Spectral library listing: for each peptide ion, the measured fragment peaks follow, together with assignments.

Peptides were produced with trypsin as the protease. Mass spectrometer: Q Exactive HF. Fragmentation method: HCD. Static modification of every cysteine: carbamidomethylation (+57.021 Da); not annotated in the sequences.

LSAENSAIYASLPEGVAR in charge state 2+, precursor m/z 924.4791
120.081 ... 3, 129.102 ... 11 [internal GV-CO], 130.086 ... 3, 136.075 ... 8 [immonium Y], 147.113 ... 7
157.097 ... 3 [internal GV], 159.076 ... 7 [internal SA], 173.128 ... 5 [a2], 175.119 ... 15 [y1], 183.113 ... 12 [b2-H2O]
201.087 ... 10 [internal AE], 201.123 ... 8 [b2], 202.082 ... 7 [internal NS], 211.144 ... 4 [internal LP], 226.083 ... 3 [internal EN-H2O]
228.631 ... 3, 244.092 ... 6 [internal EN], 246.157 ... 9 [y2], 254.150 ... 19 [b3-H2O], 256.145 ... 7
257.161 ... 4, 258.143 ... 5, 270.108 ... 3 [internal SAE-H2O], 272.161 ... 7 [b3], 273.120 ... 8 [internal NSA]
275.172 ... 5, 277.086 ... 4, 284.139 ... 6, 286.140 ... 3 [internal EGV], 288.118 ... 8 [internal SAE]
291.167 ... 4, 313.115 ... 5 [internal ENS-H2O], 315.128 ... 7 [internal AEN], 331.125 ... 3 [internal ENS], 341.183 ... 3
346.173 ... 4, 373.211 ... 4, 383.191 ... 5 [b4-H2O], 384.148 ... 6, 385.139 ... 3
386.205 ... 5 [internal NSAI], 388.256 ... 3, 401.203 ... 6 [b4], 402.163 ... 9 [internal SAEN], 402.246 ... 15 [y4]
413.182 ... 6, 427.182 ... 3, 428.180 ... 3, 453.176 ... 3, 470.225 ... 4
471.186 ... 3, 473.196 ... 4, 480.207 ... 3, 487.291 ... 9, 489.188 ... 4
497.230 ... 3, 498.222 ... 4 [b5-NH3], 515.250 ... 6 [b5], 524.208 ... 6, 525.193 ... 6
526.257 ... 4, 527.251 ... 3, 539.244 ... 3, 541.259 ... 4, 542.220 ... 5
543.208 ... 5, 557.261 ... 4, 560.227 ... 5, 567.238 ... 8, 584.273 ... 3 [b6-H2O]
585.249 ... 4 [b6-NH3], 586.281 ... 3, 598.393 ... 21, 602.277 ... 4 [b6], 610.293 ... 3
611.316 ... 8 [y6-NH3], 628.341 ... 58 [y6], 638.280 ... 10, 650.351 ... 4, 655.304 ... 9 [b7-H2O]
656.290 ... 10 [b7-NH3], 673.314 ... 8 [b7], 741.425 ... 16 [y7], 769.364 ... 4, 786.410 ... 3
828.457 ... 41 [y8], 899.494 ... 47 [y9], 907.470 ... 3, 1036.524 ... 5, 1062.557 ... 100 [y10]
1123.635 ... 4, 1124.636 ... 6, 1149.607 ... 3, 1175.643 ... 44 [y11], 1246.677 ... 25 [y12]
1250.652 ... 5, 1333.708 ... 17 [y13], 1379.698 ... 4, 1447.757 ... 11 [y14], 1576.806 ... 3 [y15]
Reliability: 99%

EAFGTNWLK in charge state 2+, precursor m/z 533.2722
120.081 ... 100 [immonium F], 127.087 ... 11, 129.066 ... 2, 129.102 ... 23 [y1-H2O], 130.066 ... 5
130.086 ... 13 [y1-NH3], 131.080 ... 3, 132.081 ... 5, 133.042 ... 2, 136.076 ... 21
141.102 ... 5, 143.118 ... 7, 147.113 ... 22 [y1], 155.081 ... 10, 155.117 ... 2
157.097 ... 2, 157.133 ... 6, 158.092 ... 3, 159.076 ... 5, 159.092 ... 11 [immonium W]
169.097 ... 3, 170.060 ... 3, 171.113 ... 9, 173.092 ... 14 [a2], 173.128 ... 2
175.088 ... 2, 175.119 ... 14, 177.102 ... 2, 183.076 ... 5 [b2-H2O], 183.113 ... 2
183.149 ... 3, 185.130 ... 4, 185.165 ... 6, 187.087 ... 4, 187.144 ... 2
191.118 ... 3, 197.129 ... 4, 199.108 ... 2, 199.181 ... 3, 200.140 ... 7
201.086 ... 5 [b2], 201.123 ... 3, 204.134 ... 4, 205.098 ... 3, 211.144 ... 3
212.103 ... 6, 213.160 ... 2, 215.140 ... 2, 216.098 ... 2, 223.109 ... 2
228.134 ... 4, 229.121 ... 2, 239.177 ... 3, 242.149 ... 2, 246.182 ... 3
249.160 ... 2, 255.109 ... 2, 255.148 ... 2, 258.158 ... 4, 260.197 ... 5 [y2]
270.182 ... 2, 272.176 ... 5, 273.122 ... 2, 284.197 ... 7, 286.155 ... 4
288.135 ... 2 [internal FGT-H2O], 289.132 ... 3, 301.128 ... 2, 303.207 ... 2, 306.145 ... 4 [internal FGT]
311.172 ... 5, 327.203 ... 2, 431.203 ... 2, 446.278 ... 3 [y3], 481.283 ... 2
497.275 ... 3, 501.303 ... 5, 514.299 ... 22, 516.256 ... 4, 530.263 ... 2
560.327 ... 3 [y4], 611.328 ... 3, 614.390 ... 4, 627.384 ... 4, 661.368 ... 3 [y5]
662.343 ... 3, 668.361 ... 3, 684.404 ... 12, 700.382 ... 3 [y6-H2O], 718.387 ... 12 [y6]
719.382 ... 6, 720.373 ... 2, 761.460 ... 3, 765.389 ... 2, 781.444 ... 5
783.473 ... 10, 818.443 ... 3, 837.446 ... 2, 865.460 ... 4 [y7], 953.589 ... 4
Reliability: 99%

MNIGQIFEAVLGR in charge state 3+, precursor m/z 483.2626
120.081 ... 100 [immonium F], 129.066 ... 2, 129.102 ... 2, 136.076 ... 3, 143.118 ... 6 [internal IG-CO]
158.093 ... 5 [y1-NH3], 159.092 ... 1, 169.061 ... 1, 171.113 ... 4 [internal IG], 173.092 ... 2 [internal EA-CO]
175.119 ... 10 [y1], 183.113 ... 1, 185.165 ... 2 [internal VL-CO], 186.087 ... 6 [internal GQ], 188.140 ... 2
197.129 ... 1, 200.139 ... 4 [internal NI-CO], 201.069 ... 2, 201.088 ... 2 [internal EA], 213.159 ... 1 [internal VL]
215.114 ... 5 [y2-NH3], 228.134 ... 4 [internal NI], 228.617 ... 1, 228.649 ... 2, 229.065 ... 2 [b2-NH3]
232.141 ... 12 [y2], 233.165 ... 2 [internal IF-CO], 246.091 ... 16 [b2], 249.123 ... 3 [internal FE-CO], 254.150 ... 2
261.159 ... 1 [internal IF], 277.119 ... 6 [internal FE], 282.144 ... 1, 285.157 ... 1 [internal NIG], 299.172 ... 8 [internal IGQ]
314.153 ... 1, 328.197 ... 5 [y3-NH3], 345.225 ... 19 [y3], 348.156 ... 2 [internal FEA], 359.176 ... 6 [b3]
399.169 ... 1 [b4-NH3], 413.216 ... 2 [internal NIGQ], 416.199 ... 2 [b4], 433.223 ... 3, 444.294 ... 14 [y4]
499.240 ... 1, 515.331 ... 24 [y5], 527.227 ... 3 [b5-NH3], 544.256 ... 7 [b5], 612.316 ... 1
623.291 ... 1, 626.364 ... 4 [y6-H2O], 629.343 ... 2 [a6], 640.309 ... 4 [b6-NH3], 644.372 ... 22 [y6]
657.338 ... 5 [b6], 787.375 ... 1 [b7-NH3], 791.443 ... 9 [y7], 904.523 ... 1 [y8]
Reliability: 99%

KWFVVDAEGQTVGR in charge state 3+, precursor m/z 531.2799
120.081 ... 85 [immonium F], 120.091 ... 7, 127.087 ... 6, 129.065 ... 20, 129.102 ... 80
129.114 ... 4 [immonium R], 130.050 ... 5, 130.065 ... 12, 130.087 ... 10, 131.081 ... 6
132.081 ... 5, 136.075 ... 45, 141.065 ... 10, 141.103 ... 4, 143.118 ... 7
147.113 ... 20, 155.081 ... 7, 155.118 ... 8, 157.062 ... 4, 157.134 ... 12
158.092 ... 9 [b2^2+], 159.076 ... 23 [internal DA-CO], 159.092 ... 29 [immonium W], 169.061 ... 21, 169.098 ... 6
170.061 ... 14, 171.113 ... 5, 171.149 ... 9 [internal VV-CO], 173.092 ... 14 [internal AE-CO], 173.128 ... 33 [internal TV-CO]
175.119 ... 50 [y1], 183.113 ... 6 [internal TV-H2O], 183.149 ... 27, 185.091 ... 4, 185.167 ... 8
186.088 ... 37 [internal GQ], 187.071 ... 20 [internal DA], 197.127 ... 4, 198.086 ... 5, 199.144 ... 7 [internal VV]
201.088 ... 28 [internal AE], 201.123 ... 18 [internal TV], 204.134 ... 5, 212.103 ... 5 [internal QT-H2O], 215.112 ... 16 [y2-NH3]
215.138 ... 6, 216.100 ... 4, 217.137 ... 9, 219.149 ... 20 [internal FV-CO], 221.126 ... 4
228.633 ... 9, 230.116 ... 4 [internal QT], 231.150 ... 9, 232.140 ... 87 [y2], 247.144 ... 13 [internal FV]
249.124 ... 11, 260.197 ... 7, 269.125 ... 11, 270.161 ... 6, 277.118 ... 18
287.138 ... 9, 287.187 ... 6 [a2], 297.169 ... 5 [b2-H2O], 298.156 ... 11 [b2-NH3], 306.160 ... 12 [internal WF-CO]
314.179 ... 11 [y3-NH3], 315.181 ... 13 [b2], 331.208 ... 46 [y3], 334.155 ... 15 [internal WF], 368.192 ... 5
388.225 ... 4, 414.249 ... 9 [y4-H2O], 432.258 ... 100 [y4], 461.266 ... 6, 462.251 ... 13 [b3]
533.318 ... 11, 542.302 ... 7 [y5-H2O], 543.288 ... 13 [y5-NH3], 544.298 ... 5 [b4-NH3], 560.317 ... 22 [y5]
561.321 ... 54 [b4], 599.326 ... 12 [y6-H2O], 600.316 ... 19 [y6-NH3], 603.353 ... 5, 617.336 ... 92 [y6]
632.397 ... 5, 660.389 ... 18 [b5], 728.370 ... 11 [y7-H2O], 729.363 ... 8 [y7-NH3], 746.377 ... 24 [y7]
775.413 ... 27 [b6], 817.415 ... 11 [y8], 818.434 ... 6, 819.451 ... 4, 827.443 ... 4
846.451 ... 12 [b7], 849.458 ... 7, 932.453 ... 8 [y9], 933.470 ... 5, 938.225 ... 4
Reliability: 99%